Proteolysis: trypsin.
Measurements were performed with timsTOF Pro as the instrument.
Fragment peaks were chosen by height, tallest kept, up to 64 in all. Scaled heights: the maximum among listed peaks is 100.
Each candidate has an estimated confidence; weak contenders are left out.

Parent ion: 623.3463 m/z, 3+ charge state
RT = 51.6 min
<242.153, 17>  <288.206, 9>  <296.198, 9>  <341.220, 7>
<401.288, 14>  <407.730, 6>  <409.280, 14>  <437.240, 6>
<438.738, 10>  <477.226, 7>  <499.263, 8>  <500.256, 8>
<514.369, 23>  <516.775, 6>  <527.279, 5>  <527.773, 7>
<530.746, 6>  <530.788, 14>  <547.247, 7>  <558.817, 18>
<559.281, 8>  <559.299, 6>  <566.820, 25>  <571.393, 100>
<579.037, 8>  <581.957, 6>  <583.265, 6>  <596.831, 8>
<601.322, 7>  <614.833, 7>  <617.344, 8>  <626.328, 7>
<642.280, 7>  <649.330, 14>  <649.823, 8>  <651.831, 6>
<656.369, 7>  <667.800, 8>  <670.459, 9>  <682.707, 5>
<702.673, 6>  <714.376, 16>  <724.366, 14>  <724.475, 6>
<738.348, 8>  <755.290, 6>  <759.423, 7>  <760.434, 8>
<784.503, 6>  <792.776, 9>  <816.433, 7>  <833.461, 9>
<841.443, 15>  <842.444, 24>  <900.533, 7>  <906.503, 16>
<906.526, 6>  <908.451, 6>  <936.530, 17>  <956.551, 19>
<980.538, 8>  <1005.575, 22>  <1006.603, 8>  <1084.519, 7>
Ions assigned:
y2 +LR	288.21
y3 +L	401.29
y4 +L	514.37
y5 +G	571.39
y6 +V	670.46
y7 +N	784.50
y9 +GD	956.55
b7	841.44
b10 +AGD	1084.52
b12²⁺ +NV	649.33
p-H2O³⁺	617.34
Proposed peptides: {"(+57.02)-KLLDQGEAGDNVGLLLR": 0.20, "K(+57.02)LLDQGEAGDNVGLLLR": 0.15, "KLLD(+57.02)QGEAGDNVGLLLR": 0.10, "KLLDQGE(+57.02)AGDNVGLLLR": 0.05, "another sequence or form": 0.50}
Neutral mass: 1867.017 Da